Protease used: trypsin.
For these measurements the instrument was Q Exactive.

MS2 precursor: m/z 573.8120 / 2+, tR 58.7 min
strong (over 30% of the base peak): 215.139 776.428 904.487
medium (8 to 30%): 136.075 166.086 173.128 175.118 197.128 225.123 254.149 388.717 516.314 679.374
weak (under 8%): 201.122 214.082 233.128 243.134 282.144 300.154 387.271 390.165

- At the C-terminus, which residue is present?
  R, arginine.

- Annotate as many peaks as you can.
  175.118 -> y1, 387.271 -> y3, 516.314 -> y4, 679.374 -> y5, 776.428 -> y6, 388.717 -> y6++, 904.487 -> y8, 243.134 -> b2, 300.154 -> b3, 225.123 -> b2-H2O, 282.144 -> b3-H2O, 215.139 -> a2, 390.165 -> internal-PYE, 136.075 -> Y immonium

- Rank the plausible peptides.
  ELGAPYELVR
Certainty: 99%

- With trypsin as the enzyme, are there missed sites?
  No site was missed.

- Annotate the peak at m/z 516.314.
  Peak m/z 516.314 -> y4: the last 4 residues (ELVR), charge 1+.

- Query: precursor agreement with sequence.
  With a calculated m/z of 573.8113, the error comes to +1.2 ppm.

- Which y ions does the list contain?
  y1, y3, y4, y5, y6 and y8.